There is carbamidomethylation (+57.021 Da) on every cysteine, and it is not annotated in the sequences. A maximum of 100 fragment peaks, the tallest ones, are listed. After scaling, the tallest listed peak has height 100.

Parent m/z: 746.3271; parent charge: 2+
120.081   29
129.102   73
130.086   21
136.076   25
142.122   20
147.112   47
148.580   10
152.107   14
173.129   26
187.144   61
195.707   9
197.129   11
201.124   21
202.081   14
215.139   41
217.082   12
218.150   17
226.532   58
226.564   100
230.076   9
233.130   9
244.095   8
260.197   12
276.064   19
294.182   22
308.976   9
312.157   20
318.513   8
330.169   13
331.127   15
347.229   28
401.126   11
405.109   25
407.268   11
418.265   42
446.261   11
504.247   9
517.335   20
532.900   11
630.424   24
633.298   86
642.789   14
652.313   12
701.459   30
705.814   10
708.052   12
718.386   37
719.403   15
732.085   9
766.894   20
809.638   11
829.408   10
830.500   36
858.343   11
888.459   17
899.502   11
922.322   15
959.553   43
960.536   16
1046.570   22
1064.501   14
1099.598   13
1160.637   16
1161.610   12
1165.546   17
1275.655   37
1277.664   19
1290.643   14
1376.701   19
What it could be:
* [+42.0106]-M[+15.9949]HTSEYDYLFK (confidence 0.90)
Modifications: acetylation on the N-terminus and oxidation on M1
Formula: C68H94N14O22S
Monoisotopic mass: 1490.6388 Da
Precursor mass error: +0.6 ppm
Intensity explained: 19%
Bonds covered: 6 of 10
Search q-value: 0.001
Stretches of unproven order: M1-H2, S4-D7
Assignments: 120.081: imm. F, 129.102: y_1-H2O+, 130.086: y_1-NH3+, 136.076: imm. Y, 147.112: y_1+, 294.182: y_2+, 407.268: y_3+, 642.789: y_10-H2O++, 922.322: b_7+, 1064.501: y_8+, 1165.546: y_9+
Probably co-isolated: LTDNSEEALVASLK, 2+, precursor 745.39. Ions: 215.139: b_2+, 260.197: y_2+, 330.169: b_3+, 347.229: y_3+, 418.265: y_4+, 517.335: y_5+, 630.424: y_6+, 701.459: y_7+, 830.500: y_8+, 1046.570: y_10+, 1275.655: y_12+, 1376.701: y_13+

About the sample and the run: Source species: Fomitopsis pinicola. The digest was prepared with trypsin. MS instrument: Orbitrap Exploris 480.